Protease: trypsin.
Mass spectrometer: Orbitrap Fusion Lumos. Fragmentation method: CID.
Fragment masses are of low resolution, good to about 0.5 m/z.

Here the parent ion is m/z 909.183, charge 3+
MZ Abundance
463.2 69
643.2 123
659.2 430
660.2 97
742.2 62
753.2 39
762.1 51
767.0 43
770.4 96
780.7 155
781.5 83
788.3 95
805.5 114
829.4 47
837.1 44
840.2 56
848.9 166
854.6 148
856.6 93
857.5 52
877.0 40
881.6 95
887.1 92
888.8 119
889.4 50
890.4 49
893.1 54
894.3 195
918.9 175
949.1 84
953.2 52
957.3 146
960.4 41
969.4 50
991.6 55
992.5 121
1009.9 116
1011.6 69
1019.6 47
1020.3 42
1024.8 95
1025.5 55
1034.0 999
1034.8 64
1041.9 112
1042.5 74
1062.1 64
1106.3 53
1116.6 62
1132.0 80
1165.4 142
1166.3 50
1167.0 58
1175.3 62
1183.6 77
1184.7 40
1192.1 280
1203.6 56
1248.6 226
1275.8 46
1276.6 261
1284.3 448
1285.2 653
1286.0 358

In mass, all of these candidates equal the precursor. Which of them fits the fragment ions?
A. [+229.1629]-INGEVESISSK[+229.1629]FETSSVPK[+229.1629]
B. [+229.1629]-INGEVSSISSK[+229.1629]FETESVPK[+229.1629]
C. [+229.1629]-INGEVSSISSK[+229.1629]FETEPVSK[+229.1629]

C; [+229.1629]-INGEVSSISSK[+229.1629]FETEPVSK[+229.1629]. Matched b and y ion counts: 9 for A, 23 for B and 25 for C.

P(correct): 0.99
Peak identities: 1034.0 -> b15²⁺ | 659.2 -> y4 | 1192.1 -> y18²⁺ | 918.9 -> b13²⁺ | 848.9 -> y11²⁺ | 780.7 -> b11²⁺ | 854.6 -> b12²⁺ | 1165.4 -> y8 | 643.2 -> b4 | 992.5 -> y14²⁺ | 805.5 -> y10²⁺ | 1041.9 -> y15²⁺ | 660.2 -> y4 13C | 770.4 -> y5-H2O | 788.3 -> y5 | 1024.8 -> b15-H2O²⁺ | 949.1 -> y13²⁺ | 1132.0 -> b17²⁺ | 463.2 -> y2 | 742.2 -> b5 | 1116.6 -> b9 | 1203.6 -> b10 | 762.1 -> y9²⁺ | 889.4 -> y6 | 1166.3 -> y8 13C | 969.4 -> b14²⁺ | 829.4 -> b6